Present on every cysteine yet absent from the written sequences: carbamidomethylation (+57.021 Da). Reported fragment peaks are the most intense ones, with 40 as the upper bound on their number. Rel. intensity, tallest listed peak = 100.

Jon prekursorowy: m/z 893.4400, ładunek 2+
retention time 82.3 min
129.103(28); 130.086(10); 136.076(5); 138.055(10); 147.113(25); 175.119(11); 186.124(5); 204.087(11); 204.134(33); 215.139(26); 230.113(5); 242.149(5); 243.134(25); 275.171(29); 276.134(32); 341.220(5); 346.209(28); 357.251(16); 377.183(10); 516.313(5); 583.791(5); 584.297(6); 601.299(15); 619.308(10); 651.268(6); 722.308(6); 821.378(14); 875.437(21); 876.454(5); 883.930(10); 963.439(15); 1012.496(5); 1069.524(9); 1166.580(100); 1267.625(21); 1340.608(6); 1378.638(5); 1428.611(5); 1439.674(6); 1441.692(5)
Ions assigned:
| m/z | ion |
|---|---|
| 147.113 | y_1+ +K |
| 204.134 | y_2+ +G |
| 275.171 | y_3+ +A |
| 346.209 | y_4+ +A |
| 516.313 | y_6+ +AV |
| 875.437 | y_9+ +TEE |
| 1012.496 | y_10+ +H |
| 1069.524 | y_11+ +G |
| 1166.580 | y_12+ +P |
| 583.791 | y_12++ |
| 1267.625 | y_13+ +T |
| 243.134 | b_2+ +EL |
| 619.308 | b_5+ +FQT |
| 1340.608 | b_12+ |
| 1439.674 | b_13+ +V |
| 129.103 | y_1-H2O+ |
| 130.086 | y_1-NH3+ |
| 186.124 | y_2-H2O+ |
| 1378.638 | y_14-NH3+ |
| 601.299 | b_5-H2O+ |
| 215.139 | a_2+ |
| 883.930 | parent-H2O++ |
| 230.113 | internal-QT |
| 242.149 | internal-AVA |
| 276.134 | internal-FQ |
| 377.183 | internal-FQT |
| 651.268 | internal-PGHTEE |
| 584.297 | y_12++ isotope |
Sequence: ELFQTPGHTEEAVAAGK via the M+1 peak
Match confidence: strong, 90%
Intensity explained: 82%
Backbone bonds with an ion: 12 of 16
From protein: Proliferation marker protein Ki-67 (MKI67, P46013)
Location: 1351-1367
Observed mass: 1784.865 Da (M+1 peak)

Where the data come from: Species sampled: Homo sapiens. The sample: strain: OVISE; material: cultured cells; genotype: ARID1A mutant with tet-inducible wild-type ARID1A; treatment: vehicle (DMSO); time: 96 h; medium: RPMI 1640 with 10% fetal calf serum. Enzyme used for proteolysis: trypsin. How were the ions fragmented? By HCD.